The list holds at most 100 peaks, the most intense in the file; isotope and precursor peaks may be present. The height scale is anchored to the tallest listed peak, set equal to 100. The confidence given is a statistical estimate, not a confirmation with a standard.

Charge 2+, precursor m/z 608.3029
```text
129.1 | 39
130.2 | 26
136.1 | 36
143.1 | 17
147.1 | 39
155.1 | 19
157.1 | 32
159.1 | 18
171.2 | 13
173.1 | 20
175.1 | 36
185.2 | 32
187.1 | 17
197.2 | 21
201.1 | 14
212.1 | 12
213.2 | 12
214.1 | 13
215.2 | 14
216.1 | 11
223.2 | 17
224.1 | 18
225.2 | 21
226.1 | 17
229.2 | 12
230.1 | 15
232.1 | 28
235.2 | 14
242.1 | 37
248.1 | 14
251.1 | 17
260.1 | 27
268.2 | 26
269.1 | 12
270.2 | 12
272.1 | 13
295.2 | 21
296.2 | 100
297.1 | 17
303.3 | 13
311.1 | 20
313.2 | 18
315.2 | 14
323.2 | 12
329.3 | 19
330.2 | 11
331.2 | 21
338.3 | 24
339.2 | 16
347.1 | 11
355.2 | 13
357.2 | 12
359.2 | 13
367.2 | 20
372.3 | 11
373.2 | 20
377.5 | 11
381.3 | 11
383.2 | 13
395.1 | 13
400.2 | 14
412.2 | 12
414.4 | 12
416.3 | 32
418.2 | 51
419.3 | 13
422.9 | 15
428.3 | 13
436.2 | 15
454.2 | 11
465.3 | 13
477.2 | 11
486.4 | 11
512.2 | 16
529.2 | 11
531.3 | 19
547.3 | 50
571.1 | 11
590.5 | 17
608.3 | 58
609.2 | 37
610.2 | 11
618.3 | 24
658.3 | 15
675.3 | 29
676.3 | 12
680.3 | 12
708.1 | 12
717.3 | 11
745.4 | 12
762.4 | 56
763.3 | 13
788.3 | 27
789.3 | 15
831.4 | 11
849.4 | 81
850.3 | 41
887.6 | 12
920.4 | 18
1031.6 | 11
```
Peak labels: 175.1 (y1 +R), 232.1 (y2 +G), 331.2 (y3 +V), 418.2 (y4 +S), 547.3 (y5 +E), 675.3 (y6 +Q), 338.3 (y6^2), 762.4 (y7 +S), 849.4 (y8 +S), 920.4 (y9 +A), 225.2 (b2 +[-17.0265]-QI), 296.2 (b3 +A), 367.2 (b4 +A), 454.2 (b5 +S), 157.1 (y1-H2O), 214.1 (y2-H2O), 313.2 (y3-H2O), 400.2 (y4-H2O), 658.3 (y6-NH3), 745.4 (y7-NH3), 831.4 (y8-H2O), 436.2 (b5-H2O), 197.2 (a2), 268.2 (a3), 419.3 (y4 M+1), 676.3 (y6 M+1), 763.3 (y7 M+1), 850.3 (y8 M+1)
Proposed sequence: [-17.0265]-QIAASSQESVGR (prob. 0.99)
Modifications: ammonia loss on the N-terminus | Chemical formula: C49H82N16O20 | Bonds covered: 10 of 11 | Protein: Delta-1-pyrroline-5-carboxylate synthase (Aldh18a1, Q9Z110) | Precursor neutral mass: 1214.591 Da | Order not shown by the fragments: Q1-I2

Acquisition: The sample under study is from Mus musculus. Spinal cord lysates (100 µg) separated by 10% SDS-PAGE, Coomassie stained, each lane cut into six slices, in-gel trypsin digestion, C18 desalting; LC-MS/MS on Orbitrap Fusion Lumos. The sample: material: spinal cord lysate; extract: SDS-PAGE gel slice, in-gel trypsin digest. Which instrument? Orbitrap Fusion Lumos. MS2 resolution: low (0.5 m/z tolerance).